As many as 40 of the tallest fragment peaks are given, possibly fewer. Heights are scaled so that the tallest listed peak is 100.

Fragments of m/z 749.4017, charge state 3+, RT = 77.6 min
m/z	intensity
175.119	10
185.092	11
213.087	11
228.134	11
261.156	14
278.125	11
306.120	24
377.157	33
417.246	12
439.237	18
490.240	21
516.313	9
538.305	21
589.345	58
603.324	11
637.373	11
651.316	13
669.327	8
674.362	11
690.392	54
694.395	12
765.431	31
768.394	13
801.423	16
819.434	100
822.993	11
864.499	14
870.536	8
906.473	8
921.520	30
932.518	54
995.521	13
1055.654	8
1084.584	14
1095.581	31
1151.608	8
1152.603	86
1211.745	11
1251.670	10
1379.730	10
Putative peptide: ETPPMIVVGAVGYIETPFGLR, 0.99
Modified residues: none; Chemical formula: C104H164N24O29S; Theoretical neutral mass: 2245.1817 Da; Precursor mass error: +0.7 ppm; Share of listed intensity explained: 66%; Neutral mass: 2245.183 Da; Specificity: one end was not made by the enzyme; Order taken from the database: E1-I6, G9-A10, P17-L20
Annotated peaks:
819.434  y7
1152.603  y10
589.345  y5
932.518  y8
690.392  y6
1095.581  y9
538.305  internal-PPMIV
439.237  internal-PPMI
801.423  y7-H2O
651.316  b6-H2O
768.394  b7
995.521  b10
228.134  internal-VGA
637.373  internal-PPMIVV
213.087  b2-H2O
1251.670  y11
175.119  y1
1379.730  y13
1151.608  b12
906.473  b9-H2O
669.327  b6

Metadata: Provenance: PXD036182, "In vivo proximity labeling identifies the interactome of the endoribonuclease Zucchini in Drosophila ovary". The sample comes from Drosophila melanogaster. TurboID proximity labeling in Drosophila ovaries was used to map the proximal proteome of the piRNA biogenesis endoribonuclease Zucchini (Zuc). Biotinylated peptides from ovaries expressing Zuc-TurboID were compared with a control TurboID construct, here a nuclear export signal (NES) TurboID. Conditions of this sample: material: ovary; genotype: transgenic Zucchini-TurboID; treatment: bait: Zucchini-TurboID; extract: streptavidin-enriched biotinylated peptides. Protease used: trypsin. Precursors were fragmented using HCD; instrument: Orbitrap Eclipse.